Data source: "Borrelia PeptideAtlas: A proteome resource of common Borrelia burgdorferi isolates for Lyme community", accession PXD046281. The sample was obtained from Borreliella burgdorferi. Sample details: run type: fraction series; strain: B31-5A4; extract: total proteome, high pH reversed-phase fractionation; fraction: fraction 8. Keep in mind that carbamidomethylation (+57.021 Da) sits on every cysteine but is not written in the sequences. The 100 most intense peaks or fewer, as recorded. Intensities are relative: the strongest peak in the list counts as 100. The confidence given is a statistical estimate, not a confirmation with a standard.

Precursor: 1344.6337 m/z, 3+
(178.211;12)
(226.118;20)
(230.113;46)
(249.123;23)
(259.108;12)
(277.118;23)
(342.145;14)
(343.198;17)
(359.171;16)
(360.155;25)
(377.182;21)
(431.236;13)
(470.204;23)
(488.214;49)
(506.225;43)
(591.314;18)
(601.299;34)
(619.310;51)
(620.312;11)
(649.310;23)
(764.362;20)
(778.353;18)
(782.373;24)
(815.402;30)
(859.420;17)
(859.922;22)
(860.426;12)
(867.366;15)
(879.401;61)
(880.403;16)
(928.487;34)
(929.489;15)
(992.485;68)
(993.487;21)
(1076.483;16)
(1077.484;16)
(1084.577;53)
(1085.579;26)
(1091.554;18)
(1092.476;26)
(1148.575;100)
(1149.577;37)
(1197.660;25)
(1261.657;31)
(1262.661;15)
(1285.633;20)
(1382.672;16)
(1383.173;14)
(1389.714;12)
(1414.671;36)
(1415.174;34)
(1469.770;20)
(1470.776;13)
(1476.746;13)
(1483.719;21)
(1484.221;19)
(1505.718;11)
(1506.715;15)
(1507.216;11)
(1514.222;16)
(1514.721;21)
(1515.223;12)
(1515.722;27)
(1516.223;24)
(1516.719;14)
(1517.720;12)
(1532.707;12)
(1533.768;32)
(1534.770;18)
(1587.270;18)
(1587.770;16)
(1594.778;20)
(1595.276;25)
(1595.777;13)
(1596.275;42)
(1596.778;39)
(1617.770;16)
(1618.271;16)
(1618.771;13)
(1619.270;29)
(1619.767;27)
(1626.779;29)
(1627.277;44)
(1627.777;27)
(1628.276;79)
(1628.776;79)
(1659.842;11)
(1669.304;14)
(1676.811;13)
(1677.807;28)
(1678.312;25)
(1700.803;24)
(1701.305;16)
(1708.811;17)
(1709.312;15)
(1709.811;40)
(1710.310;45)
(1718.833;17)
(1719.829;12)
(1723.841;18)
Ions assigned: 259.11 [b2]; 342.15 [b3-18]; 343.20 [int. TQI]; 359.17 [int. FTQ-18]; 360.16 [b3]; 377.18 [int. FTQ]; 431.24 [y4]; 470.20 [b4-18]; 488.21 [b4]; 601.30 [b5]; 649.31 [y6]; 764.36 [b6]; 778.35 [y7]; 815.40 [y8-64]; 859.42 [y16-18^2]; 859.92 [y16-18^2+i]; 860.43 [y16-18^2+2i]; 879.40 [y8]; 880.40 [y8+i]; 928.49 [y9-64]; 929.49 [y9-64+i]; 992.49 [y9]; 993.49 [y9+i]; 1084.58 [y11-64]; 1085.58 [y11-64+i]; 1091.55 [y10]; 1148.58 [y11]; 1149.58 [y11+i]; 1197.66 [y12-64]; 1261.66 [y12]; 1262.66 [y12+i]; 1389.71 [y13]; 1469.77 [y15-64]; 1470.78 [y15-64+i]; 1476.75 [y14]; 1533.77 [y15]; 1534.77 [y15+i]; 1718.83 [y16-17]; 1719.83 [y16-17+i]
Match: [Glu->pyro-Glu]-EFTQIYPQPSW[Oxidation]VEHDPTEIW[Oxidation]GSQLGVITEAM[Oxidation]ANAR isolated at M+1
Confidence: 85%
Other candidates: [Glu->pyro-Glu]-EFTQIYPQ[Deamidated]PSW[Oxidation]VEHDPTEIW[Oxidation]GSQLGVITEAM[Oxidation]ANAR (15%)
The extra dalton could be deamidation or an isotope peak.
Modified residues: cyclisation to pyroglutamate on the N-terminus, oxidation on W11, oxidation on W20 and oxidation on M31
Backbone bonds with an ion: 16 of 34
Observed mass: 4030.879 Da (M+1 peak)
Residues the ladder does not order: E1-F2, P7-W20, A30-M31, A32-R35